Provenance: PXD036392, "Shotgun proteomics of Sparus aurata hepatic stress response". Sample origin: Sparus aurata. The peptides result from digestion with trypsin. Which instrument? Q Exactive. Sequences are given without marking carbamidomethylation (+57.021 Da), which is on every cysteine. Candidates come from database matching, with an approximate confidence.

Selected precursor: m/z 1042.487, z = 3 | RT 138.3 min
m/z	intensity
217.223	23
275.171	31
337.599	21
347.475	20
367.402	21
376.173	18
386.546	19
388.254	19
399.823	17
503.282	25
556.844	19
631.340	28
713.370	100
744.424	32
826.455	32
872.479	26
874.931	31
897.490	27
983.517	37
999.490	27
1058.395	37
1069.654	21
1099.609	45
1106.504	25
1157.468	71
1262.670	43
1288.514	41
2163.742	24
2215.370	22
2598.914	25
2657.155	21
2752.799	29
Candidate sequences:
1. QPGMFHFDDVMQAGSSQYVQQLQDLQK: good
Molecular formula: C136H205N37O44S2; Calculated mass: 3124.4383 Da; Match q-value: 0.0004; Protein match: Medium-chain acyl-CoA ligase ACSF2, mitochondrial (ACSF2, A0A671YHJ5); Residues: 220-246; Measured neutral mass: 3124.439 Da; Peptide ends: one end was not made by the enzyme; Stretches of unproven order: Q1-Q17, V19-Q20, Q26-K27
Peak assignments:
mz,ion
275.17,y2
388.25,y3
503.28,y4
631.34,y5
744.42,y6
872.48,y7
1099.61,y9
1262.67,y10
983.52,y8-NH3
1058.40,b9-NH3
1157.47,b10-NH3
1288.51,b11-NH3